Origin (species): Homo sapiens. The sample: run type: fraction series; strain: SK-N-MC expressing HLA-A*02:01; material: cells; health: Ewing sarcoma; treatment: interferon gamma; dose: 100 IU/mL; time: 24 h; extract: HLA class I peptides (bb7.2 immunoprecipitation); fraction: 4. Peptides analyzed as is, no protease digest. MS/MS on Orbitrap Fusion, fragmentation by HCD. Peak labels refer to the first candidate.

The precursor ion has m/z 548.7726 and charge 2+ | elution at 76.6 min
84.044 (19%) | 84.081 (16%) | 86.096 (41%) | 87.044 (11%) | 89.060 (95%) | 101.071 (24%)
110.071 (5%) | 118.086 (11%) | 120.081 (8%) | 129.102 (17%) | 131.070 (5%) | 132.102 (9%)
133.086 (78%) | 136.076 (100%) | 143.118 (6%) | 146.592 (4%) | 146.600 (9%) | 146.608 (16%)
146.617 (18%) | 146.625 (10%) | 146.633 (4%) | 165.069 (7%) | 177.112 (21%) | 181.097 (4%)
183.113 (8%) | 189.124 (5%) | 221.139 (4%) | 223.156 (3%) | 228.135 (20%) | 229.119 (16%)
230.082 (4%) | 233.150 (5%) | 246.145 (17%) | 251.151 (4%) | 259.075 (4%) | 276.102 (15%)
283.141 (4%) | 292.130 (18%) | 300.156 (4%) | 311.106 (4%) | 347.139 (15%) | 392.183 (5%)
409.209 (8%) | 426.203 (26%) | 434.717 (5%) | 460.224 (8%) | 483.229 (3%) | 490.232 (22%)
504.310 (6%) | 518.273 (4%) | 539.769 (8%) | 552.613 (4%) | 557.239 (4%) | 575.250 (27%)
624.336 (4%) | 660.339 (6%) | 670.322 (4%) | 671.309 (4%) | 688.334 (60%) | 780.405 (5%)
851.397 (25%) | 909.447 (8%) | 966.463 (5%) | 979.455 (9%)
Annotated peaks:
118.086: y1 +V
246.145: y2 +Q
409.209: y3 +Y
276.102: b2 +M(ox)Q
347.139: b3 +A
460.224: b4 +L
575.250: b5 +D
688.334: b6 +I
851.397: b7 +Y
979.455: b8 +Q
228.135: y2-H2O
229.119: y2-NH3
392.183: y3-NH3
259.075: b2-NH3
283.141: b3-CH4SO
557.239: b5-H2O
624.336: b6-CH4SO
670.322: b6-H2O
671.309: b6-NH3
660.339: a6
539.769: precursor-H2O 2+
292.130: internal YQ
300.156: internal ALD
84.044: imm Q-NH3
86.096: imm L/I
101.071: imm Q
136.076: imm Y
Match: M(ox)QALDIYQV, 99%
Modifications: oxidation on M1
Monoisotopic mass: 1095.5270 Da
Share of listed intensity explained: 51%
Bonds covered: 7 of 8
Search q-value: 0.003
From protein: Transformation/transcription domain-associated protein (TRRAP, Q9Y4A5)
Position in protein: 597-605
Organism: Homo sapiens
Neutral mass: 1095.531 Da